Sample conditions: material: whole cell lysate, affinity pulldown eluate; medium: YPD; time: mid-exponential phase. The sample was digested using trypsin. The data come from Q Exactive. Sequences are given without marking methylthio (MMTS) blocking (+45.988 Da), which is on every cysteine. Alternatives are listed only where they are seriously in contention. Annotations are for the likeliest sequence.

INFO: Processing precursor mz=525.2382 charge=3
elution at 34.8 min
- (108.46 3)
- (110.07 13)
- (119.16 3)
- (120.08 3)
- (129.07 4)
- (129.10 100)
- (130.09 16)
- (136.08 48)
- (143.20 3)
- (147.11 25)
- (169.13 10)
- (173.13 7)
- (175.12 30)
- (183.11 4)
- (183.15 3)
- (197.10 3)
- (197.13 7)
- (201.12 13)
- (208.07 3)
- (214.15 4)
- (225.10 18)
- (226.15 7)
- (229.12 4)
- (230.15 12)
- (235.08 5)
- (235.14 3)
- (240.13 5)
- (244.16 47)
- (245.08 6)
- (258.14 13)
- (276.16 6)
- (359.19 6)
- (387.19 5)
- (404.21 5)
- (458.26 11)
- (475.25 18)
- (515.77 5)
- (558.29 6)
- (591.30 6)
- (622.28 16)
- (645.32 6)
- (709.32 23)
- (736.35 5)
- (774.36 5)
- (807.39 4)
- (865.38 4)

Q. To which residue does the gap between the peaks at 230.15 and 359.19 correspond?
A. Peak-to-peak difference 129.04; matches glutamate (E), residue mass 129.04.

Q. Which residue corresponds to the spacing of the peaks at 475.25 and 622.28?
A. The interval measures 147.03 and matches methionine (M) with oxidation, residue mass 147.04.

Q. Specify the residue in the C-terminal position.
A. That is lysine (K).

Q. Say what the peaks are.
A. 147.11 (y1 +K); 276.16 (y2 +E); 404.21 (y3 +Q); 475.25 (y4 +A); 622.28 (y5 +M[Oxidation]); 709.32 (y6 +S); 230.15 (b2 +TK); 359.19 (b3 +E); 458.26 (b4 +V); 736.35 (b6 +YD); 129.10 (y1-H2O); 130.09 (y1-NH3); 258.14 (y2-H2O); 387.19 (y3-NH3); 558.29 (y5-CH4SO); 645.32 (y6-CH4SO); 774.36 (y7-CH4SO); 136.08 (Imm-Y)

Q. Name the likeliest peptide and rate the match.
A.
* TKEVYDESM[Oxidation]AQEK 99%

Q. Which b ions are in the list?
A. b2, b3, b4 and b6.

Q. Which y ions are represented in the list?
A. y1, y2, y3, y4, y5 and y6.

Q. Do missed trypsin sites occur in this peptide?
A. 1, after K2.